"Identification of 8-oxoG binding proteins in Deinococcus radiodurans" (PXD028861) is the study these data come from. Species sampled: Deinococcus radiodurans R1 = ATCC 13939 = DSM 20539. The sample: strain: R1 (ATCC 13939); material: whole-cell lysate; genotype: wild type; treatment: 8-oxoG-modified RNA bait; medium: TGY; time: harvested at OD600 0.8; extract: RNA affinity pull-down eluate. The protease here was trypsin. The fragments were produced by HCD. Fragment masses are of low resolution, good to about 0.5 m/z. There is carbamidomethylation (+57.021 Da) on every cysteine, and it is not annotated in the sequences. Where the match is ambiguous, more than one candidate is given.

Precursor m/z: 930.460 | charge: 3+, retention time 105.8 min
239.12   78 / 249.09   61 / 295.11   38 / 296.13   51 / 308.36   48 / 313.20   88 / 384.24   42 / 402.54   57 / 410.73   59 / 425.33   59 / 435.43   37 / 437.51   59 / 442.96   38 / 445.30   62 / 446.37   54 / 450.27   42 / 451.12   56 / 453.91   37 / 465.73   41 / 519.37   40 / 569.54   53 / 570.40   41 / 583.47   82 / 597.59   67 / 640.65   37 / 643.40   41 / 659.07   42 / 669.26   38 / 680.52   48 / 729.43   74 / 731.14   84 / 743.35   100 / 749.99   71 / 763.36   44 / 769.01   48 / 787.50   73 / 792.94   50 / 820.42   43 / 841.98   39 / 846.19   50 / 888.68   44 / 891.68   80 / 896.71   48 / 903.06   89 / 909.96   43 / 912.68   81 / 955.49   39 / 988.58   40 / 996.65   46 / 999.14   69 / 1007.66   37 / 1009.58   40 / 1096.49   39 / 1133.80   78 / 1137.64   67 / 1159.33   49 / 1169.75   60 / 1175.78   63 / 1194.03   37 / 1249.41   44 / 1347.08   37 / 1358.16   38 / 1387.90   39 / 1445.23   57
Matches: no reliable match